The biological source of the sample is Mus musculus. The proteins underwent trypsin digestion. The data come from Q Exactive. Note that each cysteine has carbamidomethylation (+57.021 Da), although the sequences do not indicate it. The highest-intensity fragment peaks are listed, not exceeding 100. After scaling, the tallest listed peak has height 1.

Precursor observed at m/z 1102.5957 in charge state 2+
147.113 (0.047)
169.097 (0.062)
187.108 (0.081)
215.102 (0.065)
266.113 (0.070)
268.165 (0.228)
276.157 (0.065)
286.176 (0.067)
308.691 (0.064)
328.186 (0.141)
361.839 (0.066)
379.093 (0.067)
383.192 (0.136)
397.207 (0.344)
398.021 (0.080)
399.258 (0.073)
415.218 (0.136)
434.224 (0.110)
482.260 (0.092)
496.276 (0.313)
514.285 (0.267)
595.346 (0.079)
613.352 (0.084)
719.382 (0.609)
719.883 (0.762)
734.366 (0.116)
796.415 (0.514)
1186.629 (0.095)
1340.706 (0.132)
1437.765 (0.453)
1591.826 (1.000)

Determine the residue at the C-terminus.
Lysine (K)

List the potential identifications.
VSVLDVPGPPGPIEISNVSAEK
Assignment confidence: very strong

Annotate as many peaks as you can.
{"147.11": "y1", "169.10": "b2-H2O", "187.11": "b2", "215.10": "internal DV", "268.17": "b3-H2O", "276.16": "y2", "286.18": "b3", "328.19": "internal VLD", "397.21": "internal GPIE", "399.26": "b4", "415.22": "internal SVLD", "434.22": "y4", "496.28": "b5-H2O", "514.29": "b5", "595.35": "b6-H2O", "613.35": "b6", "719.38": "y14^2", "719.88": "y14^2+i", "734.37": "y7", "796.42": "y16^2", "1186.63": "y11", "1340.71": "y13", "1437.77": "y14", "1591.83": "y16"}

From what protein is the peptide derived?
Titin (Ttn, A2ASS6), residues 22256 to 22277.